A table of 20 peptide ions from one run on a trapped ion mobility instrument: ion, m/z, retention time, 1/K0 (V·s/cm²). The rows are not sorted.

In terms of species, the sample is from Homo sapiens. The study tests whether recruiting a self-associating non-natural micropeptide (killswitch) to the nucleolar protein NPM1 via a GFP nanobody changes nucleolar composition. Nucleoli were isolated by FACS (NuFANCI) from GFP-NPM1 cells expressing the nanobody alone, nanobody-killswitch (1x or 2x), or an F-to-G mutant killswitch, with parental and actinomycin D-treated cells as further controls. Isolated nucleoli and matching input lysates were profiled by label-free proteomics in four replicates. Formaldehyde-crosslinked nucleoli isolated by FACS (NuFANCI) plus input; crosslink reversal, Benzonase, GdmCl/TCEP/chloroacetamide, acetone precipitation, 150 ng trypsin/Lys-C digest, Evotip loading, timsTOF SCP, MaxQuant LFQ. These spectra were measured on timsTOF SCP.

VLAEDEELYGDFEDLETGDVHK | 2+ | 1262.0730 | 45.7 min | 1.335
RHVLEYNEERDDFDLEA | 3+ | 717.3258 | 31.4 min | 0.873
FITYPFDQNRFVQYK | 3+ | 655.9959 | 41.7 min | 0.848
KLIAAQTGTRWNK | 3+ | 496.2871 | 17.8 min | 0.827
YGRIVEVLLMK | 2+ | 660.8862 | 42.0 min | 0.970
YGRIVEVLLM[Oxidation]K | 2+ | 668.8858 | 38.3 min | 0.999
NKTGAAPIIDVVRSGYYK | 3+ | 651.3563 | 34.5 min | 0.931
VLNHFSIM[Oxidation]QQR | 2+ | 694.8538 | 23.4 min | 0.965
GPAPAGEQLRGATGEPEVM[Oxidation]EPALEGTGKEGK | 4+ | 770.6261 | 31.6 min | 1.002
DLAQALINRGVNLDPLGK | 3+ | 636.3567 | 51.3 min | 0.864
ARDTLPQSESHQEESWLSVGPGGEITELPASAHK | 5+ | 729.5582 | 39.5 min | 1.006
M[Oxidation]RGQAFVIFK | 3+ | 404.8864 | 32.4 min | 0.772
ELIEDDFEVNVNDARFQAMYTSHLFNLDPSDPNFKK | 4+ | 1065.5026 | 55.4 min | 1.181
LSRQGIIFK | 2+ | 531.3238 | 24.6 min | 0.863
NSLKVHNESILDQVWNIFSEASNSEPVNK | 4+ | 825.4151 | 61.4 min | 0.933
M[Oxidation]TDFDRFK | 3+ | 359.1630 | 19.9 min | 0.667
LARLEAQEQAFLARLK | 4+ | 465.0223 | 40.7 min | 0.745
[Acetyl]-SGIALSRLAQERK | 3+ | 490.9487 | 31.1 min | 0.765
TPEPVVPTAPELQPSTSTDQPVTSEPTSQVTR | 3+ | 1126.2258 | 38.8 min | 1.119
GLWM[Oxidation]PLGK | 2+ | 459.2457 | 35.9 min | 0.795